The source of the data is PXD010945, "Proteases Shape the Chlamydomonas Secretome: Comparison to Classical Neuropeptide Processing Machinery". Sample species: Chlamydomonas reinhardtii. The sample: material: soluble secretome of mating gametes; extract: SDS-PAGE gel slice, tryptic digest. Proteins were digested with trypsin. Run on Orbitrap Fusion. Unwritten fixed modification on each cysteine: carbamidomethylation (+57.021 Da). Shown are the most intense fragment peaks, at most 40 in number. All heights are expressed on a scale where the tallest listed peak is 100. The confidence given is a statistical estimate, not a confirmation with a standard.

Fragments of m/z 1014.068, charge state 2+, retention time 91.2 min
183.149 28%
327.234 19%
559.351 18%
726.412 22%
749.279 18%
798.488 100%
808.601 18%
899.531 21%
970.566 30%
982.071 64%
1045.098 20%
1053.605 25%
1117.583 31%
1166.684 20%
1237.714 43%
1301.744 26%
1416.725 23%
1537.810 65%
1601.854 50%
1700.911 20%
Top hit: KVVVGQDALM(ox)ATPAASALIR
Confidence: 90%
Monoisotopic mass: 2026.1245 Da
Matched intensity: 81%
Species: Chlamydomonas reinhardtii
Explained peaks:
559.35	y5
798.49	y8
899.53	y9
970.57	y10
1117.58	y11
1301.74	y13
1416.73	y14
1601.85	y16
1700.91	y17
327.23	b3
726.41	b7
1053.61	y11-CH4SO
1166.68	y12-CH4SO
1537.81	b16-H2O
982.07	precursor-CH4SO^2